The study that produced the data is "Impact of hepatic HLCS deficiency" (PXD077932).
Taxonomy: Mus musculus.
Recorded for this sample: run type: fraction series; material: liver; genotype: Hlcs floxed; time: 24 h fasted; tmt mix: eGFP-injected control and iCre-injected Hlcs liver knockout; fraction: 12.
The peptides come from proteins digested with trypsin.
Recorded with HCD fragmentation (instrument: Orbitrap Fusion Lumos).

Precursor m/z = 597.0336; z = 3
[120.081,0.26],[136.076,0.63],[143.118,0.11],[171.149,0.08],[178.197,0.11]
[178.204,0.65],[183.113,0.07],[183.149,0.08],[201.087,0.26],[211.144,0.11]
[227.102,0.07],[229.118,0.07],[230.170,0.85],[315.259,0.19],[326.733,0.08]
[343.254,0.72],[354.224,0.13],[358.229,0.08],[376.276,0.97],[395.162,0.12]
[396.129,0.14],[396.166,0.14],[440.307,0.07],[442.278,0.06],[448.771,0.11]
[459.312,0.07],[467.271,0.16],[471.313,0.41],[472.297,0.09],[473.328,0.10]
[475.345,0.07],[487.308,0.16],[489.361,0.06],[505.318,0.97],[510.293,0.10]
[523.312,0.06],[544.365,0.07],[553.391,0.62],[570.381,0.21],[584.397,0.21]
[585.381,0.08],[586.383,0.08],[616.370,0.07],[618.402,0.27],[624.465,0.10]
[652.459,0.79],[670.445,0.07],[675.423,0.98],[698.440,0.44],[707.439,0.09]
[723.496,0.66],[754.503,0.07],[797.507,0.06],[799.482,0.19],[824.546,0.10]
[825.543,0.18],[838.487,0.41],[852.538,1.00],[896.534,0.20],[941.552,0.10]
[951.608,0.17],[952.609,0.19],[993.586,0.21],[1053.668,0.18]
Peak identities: 376.276: y1 | 505.318: y2 | 618.402: y3 | 675.423: y4 | 838.487: y5 | 343.254: b1 | 440.307: b2 | 553.391: b3 | 652.459: b4 | 723.496: b5 | 852.538: b6 | 951.608: b7 | 487.308: y2-H2O | 315.259: a1 | 624.465: a4 | 824.546: a6 | 183.149: internal PL-CO | 201.087: internal AE | 211.144: internal PL | 229.118: internal EV | 510.293: internal PLVAE | 136.076: immonium Y | 230.170: whole tag | 952.609: b7 M+1
Peptide matches:
1. (tmt)-IPLVAEVYGIEK(tmt) (99%)
Chemical formula: C79[13C]8H143N15[15N]2O22 | Monoisotopic mass: 1788.0803 Da | Backbone bonds with an ion: 11 of 11 | Species: Mus musculus | Observed mass: 1788.079 Da